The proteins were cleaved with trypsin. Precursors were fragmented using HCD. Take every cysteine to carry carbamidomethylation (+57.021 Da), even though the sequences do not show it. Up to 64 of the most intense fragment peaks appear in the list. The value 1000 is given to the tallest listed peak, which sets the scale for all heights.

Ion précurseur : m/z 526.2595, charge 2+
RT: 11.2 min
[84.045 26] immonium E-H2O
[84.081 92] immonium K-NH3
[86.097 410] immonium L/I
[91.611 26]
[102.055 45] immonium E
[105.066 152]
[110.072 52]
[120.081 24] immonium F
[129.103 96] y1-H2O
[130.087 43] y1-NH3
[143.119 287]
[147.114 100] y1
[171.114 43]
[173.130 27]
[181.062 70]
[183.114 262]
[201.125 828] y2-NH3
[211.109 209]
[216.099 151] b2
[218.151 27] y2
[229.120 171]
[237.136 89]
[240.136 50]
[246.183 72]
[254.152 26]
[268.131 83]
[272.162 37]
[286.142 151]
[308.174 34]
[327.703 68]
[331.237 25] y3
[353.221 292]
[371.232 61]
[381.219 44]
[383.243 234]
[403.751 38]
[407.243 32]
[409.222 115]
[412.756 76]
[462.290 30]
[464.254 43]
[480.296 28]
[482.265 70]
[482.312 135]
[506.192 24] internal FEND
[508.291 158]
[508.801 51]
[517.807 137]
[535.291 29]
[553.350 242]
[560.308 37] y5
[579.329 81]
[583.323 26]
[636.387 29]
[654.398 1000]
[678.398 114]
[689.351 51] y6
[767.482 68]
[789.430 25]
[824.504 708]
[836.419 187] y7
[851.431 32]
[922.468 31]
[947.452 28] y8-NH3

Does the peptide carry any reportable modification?
Negative.

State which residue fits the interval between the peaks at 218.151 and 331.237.
They sit 113.086 apart, and that matches leucine or isoleucine (L/I) (residue mass 113.084).

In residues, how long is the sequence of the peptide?
9 residues long.

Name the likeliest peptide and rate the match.
SQFENDLAK
Reliability: 99%

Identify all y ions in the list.
y1, y2, y3, y5, y6 and y7.

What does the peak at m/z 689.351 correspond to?
The peak at m/z 689.351 comes from y6, that is, the last 6 residues (ENDLAK), charge 1+.

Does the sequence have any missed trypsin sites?
None were missed.